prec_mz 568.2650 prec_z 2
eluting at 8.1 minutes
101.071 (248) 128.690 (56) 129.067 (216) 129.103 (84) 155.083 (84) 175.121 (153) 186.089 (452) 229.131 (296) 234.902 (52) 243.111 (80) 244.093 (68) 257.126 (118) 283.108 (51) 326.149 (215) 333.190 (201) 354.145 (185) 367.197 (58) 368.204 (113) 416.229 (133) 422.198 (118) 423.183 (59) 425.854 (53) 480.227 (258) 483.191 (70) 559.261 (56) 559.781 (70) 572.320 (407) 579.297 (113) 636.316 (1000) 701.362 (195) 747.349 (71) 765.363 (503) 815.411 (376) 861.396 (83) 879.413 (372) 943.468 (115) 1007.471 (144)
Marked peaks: 101.07: a2 | 129.07: b2 | 175.12: y1 | 186.09: b3 | 229.13: y2-NH3 | 243.11: int GAN | 244.09: int NE | 257.13: b4 | 333.19: y3 | 354.15: b5-NH3 | 416.23: y4-CH4SO | 480.23: y4 | 483.19: b6-NH3 | 559.26: precursor-H2O++ | 572.32: y6-CH4SO | 579.30: y5 | 636.32: y6 | 701.36: y7-CH4SO | 747.35: y7-H2O | 765.36: y7 | 815.41: y8-CH4SO | 861.40: y8-H2O | 879.41: y8 | 943.47: y10-CH4SO | 1007.47: y10
Interpretation: GAGANEGVM[+15.9949]SAR (confidence 0.99)
Precursor error: +5.9 ppm; Cleavages seen: 9 of 11; Source protein: Dihydroorotase (pyrC, A0A4P6HJ11); Location: 191-202

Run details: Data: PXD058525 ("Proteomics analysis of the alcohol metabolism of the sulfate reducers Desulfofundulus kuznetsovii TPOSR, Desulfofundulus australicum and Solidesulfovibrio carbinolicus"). Peptides were produced with trypsin as the protease. The instrument was Orbitrap Exploris 480, and the fragmentation method was HCD.